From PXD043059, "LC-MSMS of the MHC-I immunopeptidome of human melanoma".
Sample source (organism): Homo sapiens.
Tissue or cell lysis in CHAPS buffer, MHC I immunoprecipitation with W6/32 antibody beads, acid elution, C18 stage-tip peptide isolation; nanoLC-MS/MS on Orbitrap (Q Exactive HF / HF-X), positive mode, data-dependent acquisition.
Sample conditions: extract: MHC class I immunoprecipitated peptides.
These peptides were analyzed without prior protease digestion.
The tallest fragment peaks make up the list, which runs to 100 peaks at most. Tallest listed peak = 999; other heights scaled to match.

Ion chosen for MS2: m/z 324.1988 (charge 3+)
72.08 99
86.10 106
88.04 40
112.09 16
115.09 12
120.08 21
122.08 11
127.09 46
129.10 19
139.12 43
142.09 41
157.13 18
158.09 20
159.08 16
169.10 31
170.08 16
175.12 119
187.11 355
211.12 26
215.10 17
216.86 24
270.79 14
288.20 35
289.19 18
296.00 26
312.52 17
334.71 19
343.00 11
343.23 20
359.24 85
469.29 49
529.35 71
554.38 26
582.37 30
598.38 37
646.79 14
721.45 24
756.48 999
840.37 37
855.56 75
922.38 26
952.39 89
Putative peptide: DVARGIAIR, 99%
Mods: none
Bond coverage: 7 of 8
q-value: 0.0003
Organism: Homo sapiens
Precursor neutral mass: 969.575 Da
Fragment ions: V immonium at 72.08, L/I immonium at 86.10, a1 at 88.04, R-NH3 immonium at 112.09, y1-NH3 at 158.09, y1 at 175.12, a2 at 187.11, b2 at 215.10, y2 at 288.20, y6-NH3^2 at 334.71, y6^2 at 343.23, y3 at 359.24, y5 at 529.35, y7 at 756.48, y8 at 855.56